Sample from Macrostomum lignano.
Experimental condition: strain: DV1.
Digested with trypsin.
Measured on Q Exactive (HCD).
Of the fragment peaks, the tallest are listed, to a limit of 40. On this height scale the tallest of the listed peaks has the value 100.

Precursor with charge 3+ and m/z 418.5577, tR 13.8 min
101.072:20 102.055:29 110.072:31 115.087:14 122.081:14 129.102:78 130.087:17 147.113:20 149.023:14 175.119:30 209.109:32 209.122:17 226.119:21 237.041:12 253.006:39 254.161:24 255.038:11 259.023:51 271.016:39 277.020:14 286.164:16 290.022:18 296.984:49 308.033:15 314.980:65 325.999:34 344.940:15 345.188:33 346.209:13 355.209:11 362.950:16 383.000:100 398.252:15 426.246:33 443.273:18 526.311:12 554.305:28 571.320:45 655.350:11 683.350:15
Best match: RPTAQEPQAQK
Confidence in the match: high
Runners-up: none in contention
PTMs: none
Calculated monoisotopic mass: 1252.6524 Da
Precursor error: -0.9 ppm
Explained intensity: 36%
Backbone bonds with an ion: 7 of 10
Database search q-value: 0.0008
Observed mass: 1252.651 Da
Explained peaks: 129.102 [y1-H2O] | 571.320 [y5] | 426.246 [b4] | 102.055 [immonium E] | 554.305 [b5] | 254.161 [b2] | 147.113 [y1] | 101.072 [immonium Q] | 130.087 [y1-NH3] | 286.164 [y5++] | 398.252 [a4] | 683.350 [b6] | 346.209 [y3] | 526.311 [a5] | 655.350 [a6] | 355.209 [b3]